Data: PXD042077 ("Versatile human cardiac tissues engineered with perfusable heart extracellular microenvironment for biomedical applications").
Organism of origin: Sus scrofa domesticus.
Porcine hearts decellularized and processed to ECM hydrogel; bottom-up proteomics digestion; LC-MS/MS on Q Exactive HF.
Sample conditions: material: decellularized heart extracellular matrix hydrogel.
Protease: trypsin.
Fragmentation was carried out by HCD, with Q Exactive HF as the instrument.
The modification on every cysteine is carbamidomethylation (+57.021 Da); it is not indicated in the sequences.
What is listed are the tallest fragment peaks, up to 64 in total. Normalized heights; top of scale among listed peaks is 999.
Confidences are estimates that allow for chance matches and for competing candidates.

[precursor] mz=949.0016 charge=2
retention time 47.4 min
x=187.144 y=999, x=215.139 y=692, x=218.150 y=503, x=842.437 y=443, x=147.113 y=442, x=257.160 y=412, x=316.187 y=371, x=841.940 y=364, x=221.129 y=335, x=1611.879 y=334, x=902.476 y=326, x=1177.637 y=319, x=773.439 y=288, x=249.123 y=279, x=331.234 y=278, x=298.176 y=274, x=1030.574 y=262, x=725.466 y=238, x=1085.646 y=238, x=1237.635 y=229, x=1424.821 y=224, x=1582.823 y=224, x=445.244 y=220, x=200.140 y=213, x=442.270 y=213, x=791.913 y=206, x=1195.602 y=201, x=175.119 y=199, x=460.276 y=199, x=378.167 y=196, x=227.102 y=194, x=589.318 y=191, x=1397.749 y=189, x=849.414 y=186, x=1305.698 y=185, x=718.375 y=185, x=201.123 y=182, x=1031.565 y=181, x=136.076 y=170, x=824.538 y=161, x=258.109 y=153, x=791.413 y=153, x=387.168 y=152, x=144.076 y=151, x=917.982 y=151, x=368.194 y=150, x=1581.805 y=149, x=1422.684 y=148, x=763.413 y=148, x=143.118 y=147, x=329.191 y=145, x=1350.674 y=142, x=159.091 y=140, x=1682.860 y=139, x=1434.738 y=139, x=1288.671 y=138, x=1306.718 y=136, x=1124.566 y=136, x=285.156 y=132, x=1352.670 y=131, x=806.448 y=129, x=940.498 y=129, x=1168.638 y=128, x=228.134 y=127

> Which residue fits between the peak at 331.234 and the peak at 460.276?
The peaks are 129.042 apart, matching glutamate (E) with residue mass 129.043.

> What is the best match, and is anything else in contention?
TITFEQFKEALEELAK
Confidence: firm
Close rivals: none

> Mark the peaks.
y1 at 147.113; y2 at 218.150; y3 at 331.234; y4 at 460.276; y5 at 589.318; y7 at 773.439; y8 at 902.476; y9 at 1030.574; y10 at 1177.637; y11 at 1305.698; y12 at 1434.738; y13 at 1581.805; y13^2 at 791.413; y14 at 1682.860; y14^2 at 841.940; b2 at 215.139; b3 at 316.187; b9 at 1124.566; b10 at 1195.602; y2-H2O at 200.140; y2-NH3 at 201.123; y4-H2O at 442.270; y11-NH3 at 1288.671; b3-H2O at 298.176; b4-H2O at 445.244; b7-H2O at 849.414; a2 at 187.144; precursor-NH3^2 at 940.498; int(TF-CO) at 221.129; int(TF) at 249.123; int(EQ) at 258.109; int(TFE) at 378.167; y13^2 13C at 791.913; y14^2 13C at 842.437

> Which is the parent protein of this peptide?
Tubulin polymerization promoting protein (TPPP, A0A8D1MZ68), residues 358 to 373.